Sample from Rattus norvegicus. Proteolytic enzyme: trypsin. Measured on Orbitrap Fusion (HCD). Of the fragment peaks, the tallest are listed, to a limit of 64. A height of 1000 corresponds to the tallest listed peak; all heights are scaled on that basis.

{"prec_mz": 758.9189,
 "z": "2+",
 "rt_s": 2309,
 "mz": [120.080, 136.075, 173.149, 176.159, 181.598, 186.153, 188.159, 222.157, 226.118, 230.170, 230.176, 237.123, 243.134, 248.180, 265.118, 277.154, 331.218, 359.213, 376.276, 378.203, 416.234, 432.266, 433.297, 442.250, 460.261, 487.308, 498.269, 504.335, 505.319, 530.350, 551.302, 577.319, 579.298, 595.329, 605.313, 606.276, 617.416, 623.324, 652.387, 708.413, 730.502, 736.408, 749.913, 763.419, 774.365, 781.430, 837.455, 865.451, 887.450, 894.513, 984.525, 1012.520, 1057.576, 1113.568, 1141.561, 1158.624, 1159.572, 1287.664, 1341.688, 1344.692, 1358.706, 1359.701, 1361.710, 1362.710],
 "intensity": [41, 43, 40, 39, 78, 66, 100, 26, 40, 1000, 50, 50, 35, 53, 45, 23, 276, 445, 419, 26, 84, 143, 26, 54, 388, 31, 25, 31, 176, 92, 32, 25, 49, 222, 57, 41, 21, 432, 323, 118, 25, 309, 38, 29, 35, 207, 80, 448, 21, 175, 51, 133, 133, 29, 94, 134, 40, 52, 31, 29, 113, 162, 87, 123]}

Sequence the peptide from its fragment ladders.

The precursor at m/z 758.9189 with charge 2+ has a neutral mass of 1515.823 Da.

In the y series, reading runs from the C-terminus and begins at water plus a proton (19.018):
y1 376.276: +357.258 = K(+229.16)
y2 505.319: +129.043 = E
y3 652.387: +147.068 = F
y4 781.430: +129.043 = E
y5 894.513: +113.083 = L/I
y6 1057.576: +163.063 = Y
y7 1158.624: +101.048 = T
Remaining mass between the last y ion and MH+: 358.21 = E with the terminal +229.16

b ions, from the N-terminus, starting at a proton (1.007):
b1 359.213: +358.206 = E with the terminal +229.16
b2 460.261: +101.048 = T
b3 623.324: +163.063 = Y
b4 736.408: +113.084 = L/I
b5 865.451: +129.043 = E
b6 1012.520: +147.069 = F
b7 1141.561: +129.041 = E
From: last b ion; to: whole peptide (MH+ - H2O); difference: 357.26 = K(+229.16)

The peptide that matches is [+229.1629]-ETYLEFEK[+229.1629], with a calculated mass of 1515.823 Da. The steps do not tell L from I, so the letters chosen there are not shown by the ladders.

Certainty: almost certain, 99%
Peaks accounted for: 376.276 -> y1; 505.319 -> y2; 652.387 -> y3; 781.430 -> y4; 894.513 -> y5; 1057.576 -> y6; 1158.624 -> y7; 359.213 -> b1; 460.261 -> b2; 623.324 -> b3; 736.408 -> b4; 865.451 -> b5; 1012.520 -> b6; 1141.561 -> b7; 487.308 -> y2-H2O; 763.419 -> y4-H2O; 442.250 -> b2-H2O; 605.313 -> b3-H2O; 331.218 -> a1; 432.266 -> a2; 595.329 -> a3; 708.413 -> a4; 837.455 -> a5; 984.525 -> a6; 1113.568 -> a7; 749.913 -> precursor-H2O(2+); 237.123 -> internal TY-CO; 243.134 -> internal LE; 265.118 -> internal TY; 277.154 -> internal YL; 378.203 -> internal TYL; 120.080 -> imm(F); 136.075 -> imm(Y); 230.170 -> cleaved tag